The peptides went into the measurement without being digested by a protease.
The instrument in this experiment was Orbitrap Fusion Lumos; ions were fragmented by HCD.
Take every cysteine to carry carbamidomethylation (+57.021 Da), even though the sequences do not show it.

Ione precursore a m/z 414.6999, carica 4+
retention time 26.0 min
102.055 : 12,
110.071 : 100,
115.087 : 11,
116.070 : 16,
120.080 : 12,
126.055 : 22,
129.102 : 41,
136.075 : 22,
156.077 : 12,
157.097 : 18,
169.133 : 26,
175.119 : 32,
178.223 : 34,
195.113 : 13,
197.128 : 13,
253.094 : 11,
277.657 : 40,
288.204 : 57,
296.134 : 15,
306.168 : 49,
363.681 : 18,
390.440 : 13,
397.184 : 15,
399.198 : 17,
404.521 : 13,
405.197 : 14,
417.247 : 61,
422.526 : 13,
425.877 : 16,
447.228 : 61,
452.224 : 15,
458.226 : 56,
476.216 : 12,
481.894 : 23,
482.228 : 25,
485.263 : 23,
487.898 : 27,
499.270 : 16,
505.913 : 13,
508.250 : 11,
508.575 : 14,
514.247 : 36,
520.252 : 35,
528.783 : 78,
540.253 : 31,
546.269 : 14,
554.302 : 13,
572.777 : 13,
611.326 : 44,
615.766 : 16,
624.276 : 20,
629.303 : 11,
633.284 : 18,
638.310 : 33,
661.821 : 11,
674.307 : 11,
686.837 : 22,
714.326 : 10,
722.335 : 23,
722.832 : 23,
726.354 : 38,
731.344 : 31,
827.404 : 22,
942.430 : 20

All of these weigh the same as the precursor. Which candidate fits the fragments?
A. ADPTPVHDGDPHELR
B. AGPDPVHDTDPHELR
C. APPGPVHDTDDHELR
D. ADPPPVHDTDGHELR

Answer: D
Matches (b and y ions) = 8 for A, 5 for B, 5 for C and 16 for D.

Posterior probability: 99%
Marked peaks: {"imm. H": 110.071, "y3": 417.247, "y2": 288.204, "y12^3+": 458.226, "y5^2+": 306.168, "y5": 611.326, "y4^2+": 277.657, "y6": 726.354, "y11^2+": 638.310, "y1": 175.119, "y9^2+": 540.253, "internal PV-CO": 169.133, "y12^2+": 686.837, "y7": 827.404, "y8": 942.430, "y6^2+": 363.681, "y11^3+": 425.877, "y7-H2O^2+": 405.197, "internal PPVHD": 546.269, "y4": 554.302, "internal PP": 195.113, "internal PV": 197.128, "imm. E": 102.055, "internal HD": 253.094, "y11-H2O^2+": 629.303}